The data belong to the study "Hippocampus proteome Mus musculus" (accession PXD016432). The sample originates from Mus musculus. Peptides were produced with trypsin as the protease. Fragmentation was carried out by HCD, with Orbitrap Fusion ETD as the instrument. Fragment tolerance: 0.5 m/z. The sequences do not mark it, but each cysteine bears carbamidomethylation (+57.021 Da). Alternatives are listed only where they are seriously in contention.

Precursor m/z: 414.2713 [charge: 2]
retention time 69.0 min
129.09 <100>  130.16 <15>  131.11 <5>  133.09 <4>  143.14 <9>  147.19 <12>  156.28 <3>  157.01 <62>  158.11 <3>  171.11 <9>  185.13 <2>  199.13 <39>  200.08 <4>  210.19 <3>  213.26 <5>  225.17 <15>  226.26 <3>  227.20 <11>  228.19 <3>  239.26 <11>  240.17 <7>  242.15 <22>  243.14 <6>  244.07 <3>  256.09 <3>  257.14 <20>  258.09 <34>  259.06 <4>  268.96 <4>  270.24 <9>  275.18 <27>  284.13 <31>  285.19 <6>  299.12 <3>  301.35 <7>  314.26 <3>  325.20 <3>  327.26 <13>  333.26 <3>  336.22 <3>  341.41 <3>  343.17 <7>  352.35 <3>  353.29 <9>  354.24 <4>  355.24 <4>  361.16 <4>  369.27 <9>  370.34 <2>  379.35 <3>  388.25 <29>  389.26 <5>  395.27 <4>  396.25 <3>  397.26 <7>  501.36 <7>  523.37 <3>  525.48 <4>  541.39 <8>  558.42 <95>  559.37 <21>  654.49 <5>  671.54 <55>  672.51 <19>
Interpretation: [+43.0058]-LLGLLQK
Match confidence: good
Calculated mass: 826.5276 Da
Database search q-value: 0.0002
Residues the ladder does not order: none
Interpreted peaks: 129.09 (a1 or y1-H2O), 147.19 (y1), 157.01 (b1), 242.15 (a2), 257.14 (y2-H2O), 270.24 (b2), 275.18 (y2), 327.26 (b3), 388.25 (y3), 389.26 (y3 isotope), 501.36 (y4), 541.39 (y5-NH3), 558.42 (y5), 559.37 (y5 isotope), 654.49 (y6-NH3), 671.54 (y6), 672.51 (y6 isotope)